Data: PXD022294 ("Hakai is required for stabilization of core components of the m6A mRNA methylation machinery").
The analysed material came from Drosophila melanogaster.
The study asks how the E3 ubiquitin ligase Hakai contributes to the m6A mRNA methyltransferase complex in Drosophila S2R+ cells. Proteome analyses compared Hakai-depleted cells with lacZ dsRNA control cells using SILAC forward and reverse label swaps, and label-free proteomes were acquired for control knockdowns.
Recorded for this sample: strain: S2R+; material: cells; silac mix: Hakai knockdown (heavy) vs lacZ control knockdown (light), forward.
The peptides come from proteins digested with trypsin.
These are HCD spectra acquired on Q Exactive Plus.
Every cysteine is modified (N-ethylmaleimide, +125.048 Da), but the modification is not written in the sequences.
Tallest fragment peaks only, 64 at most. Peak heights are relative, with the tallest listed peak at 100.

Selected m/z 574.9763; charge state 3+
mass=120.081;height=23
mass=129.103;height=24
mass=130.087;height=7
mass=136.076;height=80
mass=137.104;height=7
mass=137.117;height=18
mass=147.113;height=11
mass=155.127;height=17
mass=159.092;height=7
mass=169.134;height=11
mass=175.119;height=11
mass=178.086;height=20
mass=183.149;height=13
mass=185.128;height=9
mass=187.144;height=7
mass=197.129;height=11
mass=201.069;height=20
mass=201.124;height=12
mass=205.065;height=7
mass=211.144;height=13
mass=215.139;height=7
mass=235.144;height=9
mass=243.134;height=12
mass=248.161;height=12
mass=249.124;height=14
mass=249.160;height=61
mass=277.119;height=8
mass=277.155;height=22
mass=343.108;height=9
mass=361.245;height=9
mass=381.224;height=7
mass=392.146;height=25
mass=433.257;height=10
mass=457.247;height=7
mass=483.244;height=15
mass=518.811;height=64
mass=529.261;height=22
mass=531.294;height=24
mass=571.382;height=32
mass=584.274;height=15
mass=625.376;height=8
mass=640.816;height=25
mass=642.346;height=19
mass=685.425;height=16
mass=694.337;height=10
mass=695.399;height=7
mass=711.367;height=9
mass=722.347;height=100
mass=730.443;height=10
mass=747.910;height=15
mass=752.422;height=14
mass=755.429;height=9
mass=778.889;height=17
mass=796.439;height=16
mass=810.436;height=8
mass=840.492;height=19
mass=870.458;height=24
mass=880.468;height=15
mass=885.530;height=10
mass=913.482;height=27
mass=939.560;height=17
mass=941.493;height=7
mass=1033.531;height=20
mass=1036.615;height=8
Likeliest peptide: (+26.02)-QKELEGVCNPIITK, doubtful
Matched peaks: 129.103 -> y(1)-H2O, 130.087 -> y(1)-NH3, 147.113 -> y(1), 248.161 -> y(2), 361.245 -> y(3), 457.247 -> y(7)²⁺, 571.382 -> y(5), 685.425 -> y(6), 694.337 -> b(6)-NH3, 711.367 -> b(6), 810.436 -> b(7), 913.482 -> y(7)